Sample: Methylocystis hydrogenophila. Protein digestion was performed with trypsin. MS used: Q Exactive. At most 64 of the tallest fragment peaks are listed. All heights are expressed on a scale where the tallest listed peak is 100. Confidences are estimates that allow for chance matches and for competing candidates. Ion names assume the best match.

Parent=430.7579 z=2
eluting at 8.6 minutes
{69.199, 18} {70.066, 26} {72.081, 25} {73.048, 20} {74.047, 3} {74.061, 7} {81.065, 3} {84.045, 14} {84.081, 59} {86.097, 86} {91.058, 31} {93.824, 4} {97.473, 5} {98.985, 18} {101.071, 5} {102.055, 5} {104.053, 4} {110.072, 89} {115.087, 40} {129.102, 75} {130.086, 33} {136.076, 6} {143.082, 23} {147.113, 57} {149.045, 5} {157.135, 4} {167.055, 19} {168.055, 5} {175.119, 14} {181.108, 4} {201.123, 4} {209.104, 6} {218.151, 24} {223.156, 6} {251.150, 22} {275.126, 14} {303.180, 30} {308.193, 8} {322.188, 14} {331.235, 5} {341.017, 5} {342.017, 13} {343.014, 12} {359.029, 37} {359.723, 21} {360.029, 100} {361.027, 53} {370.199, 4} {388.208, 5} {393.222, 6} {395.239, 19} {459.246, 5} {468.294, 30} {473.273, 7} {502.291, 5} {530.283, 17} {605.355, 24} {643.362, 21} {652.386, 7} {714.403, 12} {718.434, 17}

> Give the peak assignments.
84.08 -> imm(K-NH3), 86.10 -> imm(L/I), 110.07 -> imm(H), 115.09 -> a2, 129.10 -> y1-H2O, 130.09 -> y1-NH3, 143.08 -> b2, 147.11 -> y1, 201.12 -> y2-NH3, 218.15 -> y2, 223.16 -> LH-CO internal, 251.15 -> LH internal, 275.13 -> HH internal, 303.18 -> y5^2, 322.19 -> b6^2, 331.24 -> y3, 359.72 -> y6^2, 388.21 -> LHH internal, 393.22 -> b4, 395.24 -> y7^2, 459.25 -> ALHH internal, 468.29 -> y4, 502.29 -> a5, 530.28 -> b5, 605.36 -> y5, 643.36 -> b6, 714.40 -> b7, 718.43 -> y6

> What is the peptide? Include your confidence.
AALHHLAK (very strong, 99%)

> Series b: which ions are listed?
b2, b4, b5, b6 and b7.